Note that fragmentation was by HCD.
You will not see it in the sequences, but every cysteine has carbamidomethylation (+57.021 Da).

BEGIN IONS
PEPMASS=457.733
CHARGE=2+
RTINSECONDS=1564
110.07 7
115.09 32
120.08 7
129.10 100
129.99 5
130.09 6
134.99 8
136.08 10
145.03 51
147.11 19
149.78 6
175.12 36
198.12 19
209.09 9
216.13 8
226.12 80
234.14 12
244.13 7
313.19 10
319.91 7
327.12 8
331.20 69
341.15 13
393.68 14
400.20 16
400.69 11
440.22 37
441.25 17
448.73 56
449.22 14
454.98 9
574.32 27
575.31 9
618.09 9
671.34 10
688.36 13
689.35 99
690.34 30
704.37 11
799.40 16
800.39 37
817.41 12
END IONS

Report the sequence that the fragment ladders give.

The precursor m/z of 457.733 at charge 2+ translates to a neutral mass of 913.451 Da.

y ladder as read from the C-terminus, with water plus a proton (19.018) as the base:
y1 147.11: +128.09 = K
y2 234.14: +87.03 = S
y3 331.20: +97.06 = P
y5 574.32: +243.12 = possibly D + K, or G + W, or R + S
y6 689.35: +115.03 = a gap consistent with D
y7 817.41: +128.06 = Q
From the final y ion to the whole peptide (MH+): 97.05 = P

The b ladder begins at 1.007 (a proton) and is read from the N-terminus:
b2 226.12: +225.11 = possibly P + Q
b3 341.15: +115.03 = a gap consistent with D

Sequence with mass gaps: PQ[gap 115.03][gap 243.12]PSK.

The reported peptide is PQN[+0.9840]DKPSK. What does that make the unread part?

Gap 115.03 -> N[+0.9840] (115.027)
Gap 243.12 -> DK (243.122)
The whole peptide comes to 913.451 Da, against 913.451 measured.

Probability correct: 99%
Interpreted peaks:
  147.11 y1
  234.14 y2
  331.20 y3
  574.32 y5
  689.35 y6
  817.41 y7
  226.12 b2
  341.15 b3
  129.10 y1-H2O
  130.09 y1-NH3
  216.13 y2-H2O
  313.19 y3-H2O
  671.34 y6-H2O
  799.40 y7-H2O
  800.39 y7-NH3
  400.20 y7-H2O++
  400.69 y7-NH3++
  209.09 b2-NH3
  198.12 a2
  448.73 p-H2O++
  449.22 p-NH3++
  244.13 int(DK)